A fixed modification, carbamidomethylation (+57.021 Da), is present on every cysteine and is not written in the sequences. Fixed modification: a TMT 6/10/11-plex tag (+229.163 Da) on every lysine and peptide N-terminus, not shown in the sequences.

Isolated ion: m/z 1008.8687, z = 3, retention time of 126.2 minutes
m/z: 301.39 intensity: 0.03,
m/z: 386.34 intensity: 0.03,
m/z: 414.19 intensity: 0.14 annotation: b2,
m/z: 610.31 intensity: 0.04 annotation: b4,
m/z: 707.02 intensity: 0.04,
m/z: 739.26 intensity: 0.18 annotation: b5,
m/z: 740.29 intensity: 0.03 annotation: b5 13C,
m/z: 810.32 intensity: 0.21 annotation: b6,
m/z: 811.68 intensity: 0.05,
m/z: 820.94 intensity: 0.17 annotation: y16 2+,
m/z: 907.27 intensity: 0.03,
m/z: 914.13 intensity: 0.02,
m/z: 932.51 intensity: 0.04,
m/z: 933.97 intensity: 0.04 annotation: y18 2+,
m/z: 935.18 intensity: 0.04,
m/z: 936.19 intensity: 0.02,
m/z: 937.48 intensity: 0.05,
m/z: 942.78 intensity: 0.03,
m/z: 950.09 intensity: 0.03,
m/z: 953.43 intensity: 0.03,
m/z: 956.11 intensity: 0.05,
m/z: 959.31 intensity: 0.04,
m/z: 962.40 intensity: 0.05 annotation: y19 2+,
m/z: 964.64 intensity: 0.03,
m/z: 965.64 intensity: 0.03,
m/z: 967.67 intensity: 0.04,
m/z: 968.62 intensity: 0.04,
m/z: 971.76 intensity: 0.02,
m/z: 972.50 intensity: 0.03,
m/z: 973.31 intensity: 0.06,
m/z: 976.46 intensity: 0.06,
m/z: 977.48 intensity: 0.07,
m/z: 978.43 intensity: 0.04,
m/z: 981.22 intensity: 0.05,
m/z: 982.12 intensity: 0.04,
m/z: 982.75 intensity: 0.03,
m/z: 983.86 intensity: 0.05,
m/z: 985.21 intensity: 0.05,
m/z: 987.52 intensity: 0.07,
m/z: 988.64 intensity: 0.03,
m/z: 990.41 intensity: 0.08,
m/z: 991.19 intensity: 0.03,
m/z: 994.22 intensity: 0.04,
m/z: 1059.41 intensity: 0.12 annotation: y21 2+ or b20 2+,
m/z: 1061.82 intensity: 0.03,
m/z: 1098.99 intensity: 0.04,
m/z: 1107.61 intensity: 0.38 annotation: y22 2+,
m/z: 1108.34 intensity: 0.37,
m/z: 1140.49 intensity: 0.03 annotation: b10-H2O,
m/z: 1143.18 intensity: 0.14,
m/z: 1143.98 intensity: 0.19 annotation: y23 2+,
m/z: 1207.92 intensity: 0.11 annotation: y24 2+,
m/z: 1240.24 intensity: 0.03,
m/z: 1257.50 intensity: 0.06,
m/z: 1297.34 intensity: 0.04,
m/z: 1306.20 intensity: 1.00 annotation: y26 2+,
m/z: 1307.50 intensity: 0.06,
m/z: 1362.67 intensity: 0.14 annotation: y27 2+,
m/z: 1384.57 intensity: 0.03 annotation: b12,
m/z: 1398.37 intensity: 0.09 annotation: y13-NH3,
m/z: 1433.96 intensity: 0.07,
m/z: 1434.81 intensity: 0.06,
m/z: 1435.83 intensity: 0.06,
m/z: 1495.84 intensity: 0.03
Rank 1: ALPVEAPPPGPEGAPSAPRPVPGACFTR
Match probability: 90%
Modified residues: only the fixed ones; Chemical formula: C133[13C]4H215N36[15N]O38S; From protein: Protein adenylyltransferase SelO, mitochondrial (SELENOO, Q9BVL4); Protein positions: 57-84; Precursor neutral mass: 3023.584 Da

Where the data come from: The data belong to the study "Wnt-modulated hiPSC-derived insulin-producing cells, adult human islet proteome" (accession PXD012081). The sample analysed here came from Homo sapiens. Experimental condition: run type: fraction series; material: hiPSC-derived pancreatic endocrine cells and adult pancreatic islets (mixed in TMT pool); extract: basic pH reversed-phase peptide fraction. The digesting enzyme was trypsin. These are CID spectra acquired on Orbitrap Fusion. Fragment tolerance: 0.5 m/z.